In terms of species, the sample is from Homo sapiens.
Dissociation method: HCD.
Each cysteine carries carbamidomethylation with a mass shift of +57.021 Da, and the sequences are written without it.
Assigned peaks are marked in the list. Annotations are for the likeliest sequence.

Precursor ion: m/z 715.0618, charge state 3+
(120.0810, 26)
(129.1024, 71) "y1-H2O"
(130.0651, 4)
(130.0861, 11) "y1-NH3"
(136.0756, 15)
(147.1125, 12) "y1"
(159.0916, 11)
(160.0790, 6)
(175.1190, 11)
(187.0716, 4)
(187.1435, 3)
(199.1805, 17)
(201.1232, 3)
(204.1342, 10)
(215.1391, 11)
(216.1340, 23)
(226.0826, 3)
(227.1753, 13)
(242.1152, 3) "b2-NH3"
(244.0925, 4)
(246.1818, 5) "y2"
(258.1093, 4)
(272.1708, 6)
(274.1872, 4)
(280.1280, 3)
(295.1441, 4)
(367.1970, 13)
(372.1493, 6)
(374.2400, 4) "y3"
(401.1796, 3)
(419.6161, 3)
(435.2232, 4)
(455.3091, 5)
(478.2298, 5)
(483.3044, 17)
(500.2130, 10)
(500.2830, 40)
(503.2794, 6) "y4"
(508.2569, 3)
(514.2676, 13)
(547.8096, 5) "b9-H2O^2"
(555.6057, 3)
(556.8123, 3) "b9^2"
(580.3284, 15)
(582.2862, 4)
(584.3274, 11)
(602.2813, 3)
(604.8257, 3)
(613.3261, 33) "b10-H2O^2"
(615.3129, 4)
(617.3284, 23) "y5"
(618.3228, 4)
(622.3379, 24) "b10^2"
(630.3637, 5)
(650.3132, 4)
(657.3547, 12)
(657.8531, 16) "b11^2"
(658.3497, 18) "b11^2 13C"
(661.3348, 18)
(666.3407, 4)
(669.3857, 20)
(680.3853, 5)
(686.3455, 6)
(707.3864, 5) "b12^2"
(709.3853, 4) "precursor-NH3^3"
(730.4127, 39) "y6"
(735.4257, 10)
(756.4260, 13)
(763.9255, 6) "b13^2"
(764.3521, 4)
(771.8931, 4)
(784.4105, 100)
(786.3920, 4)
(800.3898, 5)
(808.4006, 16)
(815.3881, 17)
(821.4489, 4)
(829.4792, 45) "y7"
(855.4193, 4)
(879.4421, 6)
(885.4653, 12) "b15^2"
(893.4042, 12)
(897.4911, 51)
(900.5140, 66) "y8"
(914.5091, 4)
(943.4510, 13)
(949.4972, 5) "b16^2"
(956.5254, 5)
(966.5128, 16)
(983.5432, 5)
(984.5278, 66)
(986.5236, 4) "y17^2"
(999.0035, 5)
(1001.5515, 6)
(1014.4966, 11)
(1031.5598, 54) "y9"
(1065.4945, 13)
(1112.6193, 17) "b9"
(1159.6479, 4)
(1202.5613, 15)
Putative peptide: (carb)-KSIEVIENRMAVLNEQVK
Conf.: probable, 90%
Modifications: carbamylation on the N-terminus; Molecular formula: C91H159N27O30S; Theoretical neutral mass: 2142.1467 Da; Precursor error: +7.9 ppm; From protein: Nuclear autoantigenic sperm protein (NASP, P49321); Observed mass: 2142.164 Da; Order not fixed by the main ion series: S2-R9
Likely co-fragmented peptide: LLSTAQEADPEVR (2+, m/z 714.87): y1 175.1190, b2 227.1753, y2 274.1872, y4 500.2830, y5 615.3129, y6 686.3455, y7 815.3881, y8 943.4510